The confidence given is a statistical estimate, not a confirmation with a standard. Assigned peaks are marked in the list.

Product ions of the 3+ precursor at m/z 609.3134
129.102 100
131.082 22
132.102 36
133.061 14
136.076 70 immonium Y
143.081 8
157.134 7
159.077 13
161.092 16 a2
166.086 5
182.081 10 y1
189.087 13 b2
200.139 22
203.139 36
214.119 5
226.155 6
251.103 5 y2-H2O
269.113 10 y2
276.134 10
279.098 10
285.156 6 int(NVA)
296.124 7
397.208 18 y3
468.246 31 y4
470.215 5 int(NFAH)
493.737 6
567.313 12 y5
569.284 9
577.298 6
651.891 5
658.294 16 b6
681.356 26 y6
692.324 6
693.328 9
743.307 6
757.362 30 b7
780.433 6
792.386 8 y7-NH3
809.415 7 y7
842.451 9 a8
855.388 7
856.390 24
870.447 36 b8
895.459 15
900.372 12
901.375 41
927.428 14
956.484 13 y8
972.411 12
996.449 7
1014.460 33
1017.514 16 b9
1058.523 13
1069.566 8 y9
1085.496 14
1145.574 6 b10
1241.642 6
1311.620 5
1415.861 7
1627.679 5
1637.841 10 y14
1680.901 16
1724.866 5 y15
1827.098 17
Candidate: TSNFAHVIFQNVAKSY
Est. probability: 0.99
Modifications: none
Precursor error: +1.4 ppm
Bonds covered: 12 of 15
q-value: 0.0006
Order not shown by the fragments: N3-H6

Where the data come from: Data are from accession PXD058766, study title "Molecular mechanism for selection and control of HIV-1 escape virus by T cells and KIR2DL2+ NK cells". Species listed for the study: Homo sapiens and Human immunodeficiency virus 1. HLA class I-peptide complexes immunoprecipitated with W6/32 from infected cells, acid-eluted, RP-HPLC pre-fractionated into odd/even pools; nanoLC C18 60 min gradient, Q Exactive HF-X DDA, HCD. Sample details: strain: CD4.221-C*12:02; material: B lymphoblastoid cells; treatment: HIV-1 NL4-3 PolV472A infection; genotype: virus Pol V472A mutant; time: 3 days post infection; extract: HLA class I peptides (W6/32 immunoprecipitation); fraction: even fraction pool. No protease was used to prepare these peptides.